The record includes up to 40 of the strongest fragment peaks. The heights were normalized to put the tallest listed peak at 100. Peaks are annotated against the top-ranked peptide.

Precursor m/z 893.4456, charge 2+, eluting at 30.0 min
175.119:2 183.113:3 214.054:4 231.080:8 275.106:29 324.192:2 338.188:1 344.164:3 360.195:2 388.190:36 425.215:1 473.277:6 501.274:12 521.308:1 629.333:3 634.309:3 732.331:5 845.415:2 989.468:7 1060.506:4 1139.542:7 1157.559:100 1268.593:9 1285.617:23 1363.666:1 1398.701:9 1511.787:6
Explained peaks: y(1) +R (175.119), y(3) +SY (425.215), y(6) +GSY (732.331), y(7) +L (845.415), y(9) +GS (989.468), y(10) +A (1060.506), y(11) +P (1157.559), y(12) +Q (1285.617), y(13) +L (1398.701), y(14) +L (1511.787), b(2) +(+42.01)-TM (275.106), b(3) +L (388.190), b(4) +L (501.274), b(5) +Q (629.333), y(11)-H2O (1139.542), y(12)-NH3 (1268.593), y(12)-H2O^2 (634.309), a(3) (360.195), a(4) (473.277)
Leading candidate: (+42.01)-TMLLQPAGSLGSYSYR
Conf.: 85%
Not ruled out: another sequence or form [15%]
Modified residues: acetylation on the N-terminus
Formula: C79H124N20O25S
Theoretical neutral mass: 1784.8767 Da
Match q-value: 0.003
From protein: Prostaglandin-H2 D-isomerase (PTGDS, P41222)
Residues: 93-108
Neutral mass: 1784.877 Da

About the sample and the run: The sample was sourced from Homo sapiens. Sample conditions: material: amniotic fluid. The digest was prepared with trypsin. Source instrument: Orbitrap Exploris 480.